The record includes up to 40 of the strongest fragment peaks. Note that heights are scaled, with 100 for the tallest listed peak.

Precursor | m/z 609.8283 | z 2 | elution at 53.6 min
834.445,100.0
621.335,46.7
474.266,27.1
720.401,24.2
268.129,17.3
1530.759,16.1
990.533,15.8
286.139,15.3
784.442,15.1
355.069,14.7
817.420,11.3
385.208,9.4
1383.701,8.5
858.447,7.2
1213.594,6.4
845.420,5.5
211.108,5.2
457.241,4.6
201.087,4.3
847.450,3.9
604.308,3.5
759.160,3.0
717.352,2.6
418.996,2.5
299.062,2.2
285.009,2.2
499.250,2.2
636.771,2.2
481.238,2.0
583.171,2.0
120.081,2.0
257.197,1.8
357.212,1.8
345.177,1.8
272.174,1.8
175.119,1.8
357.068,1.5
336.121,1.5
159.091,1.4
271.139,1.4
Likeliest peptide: [+27.9949]-VTGVNVFPTTR
Assignment confidence: 0.90
Modifications: formylation on the N-terminus
Calculated mass: 1217.6404 Da
Matched intensity: 73%
Organism: Chlamydomonas reinhardtii
Observed mass: 1217.642 Da
Order not shown by the fragments: V1-T2, P8-T10
Labelled peaks: 120.081 immonium F, 175.119 y1, 211.108 b2-H2O, 268.129 b3-H2O, 271.139 internal GVN, 286.139 b3, 357.212 a4, 385.208 b4, 457.241 y4-NH3, 474.266 y4, 481.238 b5-H2O, 499.250 b5, 604.308 y5-NH3, 621.335 y5, 720.401 y6, 817.420 y7-NH3, 834.445 y7, 990.533 y9

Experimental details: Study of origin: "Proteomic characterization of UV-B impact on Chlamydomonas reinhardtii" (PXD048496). Sample species: Chlamydomonas reinhardtii. Sample conditions: material: cells, membrane-enriched pellet; treatment: UV-B; time: 16 h; medium: High Salt Medium. Protein cleavage by trypsin. The measurements were made on Q Exactive HF.